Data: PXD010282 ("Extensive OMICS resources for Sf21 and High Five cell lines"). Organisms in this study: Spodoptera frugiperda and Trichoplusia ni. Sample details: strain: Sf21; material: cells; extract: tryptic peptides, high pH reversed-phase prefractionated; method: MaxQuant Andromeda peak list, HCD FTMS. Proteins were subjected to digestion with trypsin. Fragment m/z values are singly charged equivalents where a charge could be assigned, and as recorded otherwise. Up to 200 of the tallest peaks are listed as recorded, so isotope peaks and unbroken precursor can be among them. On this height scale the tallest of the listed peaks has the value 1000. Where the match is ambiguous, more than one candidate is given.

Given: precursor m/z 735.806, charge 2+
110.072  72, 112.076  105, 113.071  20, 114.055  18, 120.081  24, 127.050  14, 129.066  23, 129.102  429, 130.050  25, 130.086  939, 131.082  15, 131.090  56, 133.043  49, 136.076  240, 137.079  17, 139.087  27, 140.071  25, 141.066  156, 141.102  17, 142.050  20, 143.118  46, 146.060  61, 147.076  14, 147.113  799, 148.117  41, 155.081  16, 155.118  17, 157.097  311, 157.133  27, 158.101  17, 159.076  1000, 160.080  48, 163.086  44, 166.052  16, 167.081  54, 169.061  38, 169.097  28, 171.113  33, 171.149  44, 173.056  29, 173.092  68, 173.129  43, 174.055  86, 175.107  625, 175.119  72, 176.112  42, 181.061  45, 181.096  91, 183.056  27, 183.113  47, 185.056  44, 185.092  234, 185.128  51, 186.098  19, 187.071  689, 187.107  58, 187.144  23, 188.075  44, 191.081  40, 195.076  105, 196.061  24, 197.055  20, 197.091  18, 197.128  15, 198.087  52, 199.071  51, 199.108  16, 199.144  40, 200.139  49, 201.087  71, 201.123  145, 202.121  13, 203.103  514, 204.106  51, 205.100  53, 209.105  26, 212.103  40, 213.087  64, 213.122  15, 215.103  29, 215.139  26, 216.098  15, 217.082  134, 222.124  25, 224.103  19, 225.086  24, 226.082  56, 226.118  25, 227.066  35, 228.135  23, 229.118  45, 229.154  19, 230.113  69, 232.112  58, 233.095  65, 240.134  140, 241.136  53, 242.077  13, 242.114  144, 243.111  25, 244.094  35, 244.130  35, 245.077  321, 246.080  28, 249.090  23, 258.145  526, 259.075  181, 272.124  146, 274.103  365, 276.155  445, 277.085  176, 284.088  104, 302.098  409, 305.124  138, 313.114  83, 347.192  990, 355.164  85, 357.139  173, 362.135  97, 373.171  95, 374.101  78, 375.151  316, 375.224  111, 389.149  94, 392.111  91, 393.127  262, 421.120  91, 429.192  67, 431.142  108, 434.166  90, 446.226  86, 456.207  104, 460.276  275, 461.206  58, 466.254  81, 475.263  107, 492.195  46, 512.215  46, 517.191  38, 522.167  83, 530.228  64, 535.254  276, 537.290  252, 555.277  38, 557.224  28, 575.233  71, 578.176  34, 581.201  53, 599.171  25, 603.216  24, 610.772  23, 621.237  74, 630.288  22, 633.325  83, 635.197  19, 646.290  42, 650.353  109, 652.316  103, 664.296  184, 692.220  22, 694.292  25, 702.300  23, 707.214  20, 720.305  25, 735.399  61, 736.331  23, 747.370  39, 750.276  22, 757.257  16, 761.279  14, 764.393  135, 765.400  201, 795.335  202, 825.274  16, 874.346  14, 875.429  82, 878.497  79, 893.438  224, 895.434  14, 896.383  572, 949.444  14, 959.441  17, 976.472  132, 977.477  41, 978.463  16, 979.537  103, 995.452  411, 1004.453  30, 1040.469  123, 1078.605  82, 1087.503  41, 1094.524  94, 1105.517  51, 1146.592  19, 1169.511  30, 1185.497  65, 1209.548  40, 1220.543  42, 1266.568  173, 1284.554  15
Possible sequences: {"DADEM[+15.9949]ENW[+3.9949]IAEK": "90%"}
Modified residues: oxidation on M5 and oxidation to kynurenine on W8
Chemical formula: C60H91N15O26S
Theoretical neutral mass: 1469.5980 Da
Matched intensity: 41%
Order not shown by the fragments: D1-A2
Peaks accounted for:
mz,ion
159.08,a2
347.19,y3
130.09,y1-NH3
147.11,y1
187.07,b2
258.15,y2-H2O
276.16,y2
129.10,y1-H2O
302.10,b3
274.10,a3
460.28,y4
893.44,y7
764.39,y6
976.47,y8-CH4SO
1040.47,y8
650.35,y5
431.14,b4
284.09,b3-H2O
392.11,internal DEM[+15.9949]
434.17,internal ENW[+3.9949]
633.33,y5-NH3
875.43,y7-H2O
374.10,internal DEM[+15.9949]-H2O
131.09,y1-NH3 M+1
581.20,internal M[+15.9949]ENW[+3.9949]
1105.52,y9-CH4SO
160.08,a2 M+1
188.08,b2 M+1
1220.54,y10-CH4SO
977.48,y8-CH4SO M+1
148.12,y1 M+1
747.37,y6-NH3
169.06,b2-H2O
578.18,b5
1169.51,y9
707.21,b6